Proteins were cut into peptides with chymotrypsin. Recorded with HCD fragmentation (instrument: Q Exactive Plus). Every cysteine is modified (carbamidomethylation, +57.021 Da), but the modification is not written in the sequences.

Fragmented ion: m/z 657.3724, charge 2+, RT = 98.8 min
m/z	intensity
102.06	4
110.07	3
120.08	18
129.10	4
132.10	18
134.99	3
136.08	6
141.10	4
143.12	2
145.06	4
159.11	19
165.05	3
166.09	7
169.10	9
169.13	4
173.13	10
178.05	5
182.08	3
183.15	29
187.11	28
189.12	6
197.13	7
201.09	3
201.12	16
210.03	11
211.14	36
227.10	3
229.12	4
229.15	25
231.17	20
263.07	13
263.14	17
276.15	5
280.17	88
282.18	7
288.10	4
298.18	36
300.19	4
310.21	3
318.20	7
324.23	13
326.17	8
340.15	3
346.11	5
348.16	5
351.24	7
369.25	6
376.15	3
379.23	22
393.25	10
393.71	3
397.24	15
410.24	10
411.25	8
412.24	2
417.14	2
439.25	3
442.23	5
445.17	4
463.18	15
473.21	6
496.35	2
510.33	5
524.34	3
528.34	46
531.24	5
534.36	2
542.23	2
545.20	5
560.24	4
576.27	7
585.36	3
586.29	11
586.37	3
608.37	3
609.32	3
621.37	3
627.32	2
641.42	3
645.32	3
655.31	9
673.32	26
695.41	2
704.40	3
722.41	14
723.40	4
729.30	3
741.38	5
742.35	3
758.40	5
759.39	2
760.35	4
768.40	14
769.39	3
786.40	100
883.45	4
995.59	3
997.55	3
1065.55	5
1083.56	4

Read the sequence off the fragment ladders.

A neutral mass of 1312.730 Da follows from the precursor at m/z 657.3724 with charge 2+.

The y-ion series, read from the C-terminus, with a start of 19.018 (water plus a proton):
y1 132.10: +113.08 = L/I
y2 231.17: +99.07 = V
y3 318.20: +87.03 = S
y5 528.34: +210.14 = tentatively L/I + P, order unknown
y6 641.42: +113.08 = L/I
Whole peptide (MH+) minus the last y ion: 672.32 = a gap that this step does not resolve

b ladder from the N-terminus, baseline proton = 1.007:
b2 201.12: +200.11 = tentatively L/I + S, or T + V, order unknown
b3 348.16: +147.04 = M(+15.99)
b4 463.18: +115.02 = D
b5 560.24: +97.06 = P
b6 673.32: +113.08 = L/I
b7 786.40: +113.08 = L/I
b8 883.45: +97.05 = P

From b 883.45, y 318.20 and the neutral mass: 113.09 = L/I

The steps fix [gap 200.11]M(ox)DPLLPLSVL, where a mass stands for residues that they leave open. Mass does not tell L from I, so L stands for either.

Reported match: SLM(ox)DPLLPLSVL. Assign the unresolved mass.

200.11: SL, 200.116 by calculation
The peptide's calculated mass is 1312.731 Da.

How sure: confident, 99%
Peak annotations: 132.10 y1; 231.17 y2; 318.20 y3; 528.34 y5; 641.42 y6; 201.12 b2; 348.16 b3; 463.18 b4; 560.24 b5; 673.32 b6; 786.40 b7; 883.45 b8; 300.19 y3-H2O; 510.33 y5-H2O; 542.23 b5-H2O; 609.32 b6-CH4SO; 655.31 b6-H2O; 722.41 b7-CH4SO; 768.40 b7-H2O; 1065.55 b10-H2O; 173.13 a2; 280.17 int PLS-H2O; 298.18 int PLS; 324.23 int PLL; 326.17 int DPL; 376.15 int LM(ox)D; 397.24 int PLSV; 439.25 int DPLL; 473.21 int LM(ox)DP; 534.36 int PLLPL